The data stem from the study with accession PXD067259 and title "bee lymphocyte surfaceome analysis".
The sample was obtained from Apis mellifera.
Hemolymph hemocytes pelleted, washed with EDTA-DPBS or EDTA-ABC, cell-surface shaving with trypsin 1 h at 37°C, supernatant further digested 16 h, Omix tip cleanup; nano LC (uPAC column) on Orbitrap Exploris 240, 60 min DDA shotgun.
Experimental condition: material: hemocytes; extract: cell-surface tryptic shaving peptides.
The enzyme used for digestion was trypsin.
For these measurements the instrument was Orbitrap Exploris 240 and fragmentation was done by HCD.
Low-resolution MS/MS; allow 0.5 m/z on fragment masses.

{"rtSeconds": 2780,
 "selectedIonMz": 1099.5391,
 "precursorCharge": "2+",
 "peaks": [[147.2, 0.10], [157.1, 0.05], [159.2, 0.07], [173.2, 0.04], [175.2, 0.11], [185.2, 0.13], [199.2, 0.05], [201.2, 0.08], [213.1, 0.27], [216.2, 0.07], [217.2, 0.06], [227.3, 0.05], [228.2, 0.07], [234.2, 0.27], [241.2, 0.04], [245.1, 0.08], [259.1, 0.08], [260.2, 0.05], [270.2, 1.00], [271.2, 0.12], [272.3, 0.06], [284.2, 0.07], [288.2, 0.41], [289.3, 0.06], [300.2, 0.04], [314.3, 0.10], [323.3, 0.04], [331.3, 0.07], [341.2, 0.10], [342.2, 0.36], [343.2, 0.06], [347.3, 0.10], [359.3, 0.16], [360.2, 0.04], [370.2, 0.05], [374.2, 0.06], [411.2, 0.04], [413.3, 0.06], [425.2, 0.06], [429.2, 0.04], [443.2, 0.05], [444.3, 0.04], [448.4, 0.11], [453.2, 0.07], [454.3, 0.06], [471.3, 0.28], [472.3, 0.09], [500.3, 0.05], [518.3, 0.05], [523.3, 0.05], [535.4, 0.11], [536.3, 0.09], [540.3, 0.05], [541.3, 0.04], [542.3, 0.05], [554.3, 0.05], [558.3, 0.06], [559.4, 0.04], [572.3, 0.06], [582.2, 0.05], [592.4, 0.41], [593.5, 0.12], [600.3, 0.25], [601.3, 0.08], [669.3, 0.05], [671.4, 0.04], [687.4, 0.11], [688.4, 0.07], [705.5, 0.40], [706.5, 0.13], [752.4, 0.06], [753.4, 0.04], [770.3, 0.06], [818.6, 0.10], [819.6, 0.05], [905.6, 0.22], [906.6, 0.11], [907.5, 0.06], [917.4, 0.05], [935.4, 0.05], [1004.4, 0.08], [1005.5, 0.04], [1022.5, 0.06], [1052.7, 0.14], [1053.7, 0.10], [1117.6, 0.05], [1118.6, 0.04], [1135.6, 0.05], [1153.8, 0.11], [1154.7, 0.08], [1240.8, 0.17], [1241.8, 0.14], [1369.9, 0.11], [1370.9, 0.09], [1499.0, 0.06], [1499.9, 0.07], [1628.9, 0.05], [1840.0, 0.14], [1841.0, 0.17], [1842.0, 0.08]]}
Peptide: SSLAPDEEESTFSILGSTISK (near certain, 99%)
Elemental formula: C94H152N22O38; Calculated mass: 2197.0638 Da; Intensity explained: 56%; Bond coverage: 16 of 20; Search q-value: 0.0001; Source protein: Hypoxia up-regulated protein 1 (LOC551763, A0A7M7R7W3); Protein positions: 555-575; Order taken from the database: P5-E7, S20-K21
Ion assignments: 234.2 = y2+, 347.3 = y3+, 448.4 = y4+, 535.4 = y5+, 592.4 = y6+, 705.5 = y7+, 818.6 = y8+, 905.6 = y9+, 1052.7 = y10+, 1153.8 = y11+, 1240.8 = y12+, 1369.9 = y13+, 1499.0 = y14+, 1840.0 = y17+, 175.2 = b2+, 288.2 = b3+, 359.3 = b4+, 216.2 = y2-H2O+, 518.3 = y5-NH3+, 687.4 = y7-H2O+, 1135.6 = y11-H2O+, 157.1 = b2-H2O+, 270.2 = b3-H2O+, 341.2 = b4-H2O+, 554.3 = b6-NH3+, 331.3 = a4+, 147.2 = y1+ or a2+, 360.2 = b4+ 13C, 593.5 = y6+ 13C, 706.5 = y7+ 13C, 819.6 = y8+ 13C, 906.6 = y9+ 13C, 1053.7 = y10+ 13C, 1154.7 = y11+ 13C, 1241.8 = y12+ 13C, 1370.9 = y13+ 13C, 1499.9 = y14+ 13C, 1841.0 = y17+ 13C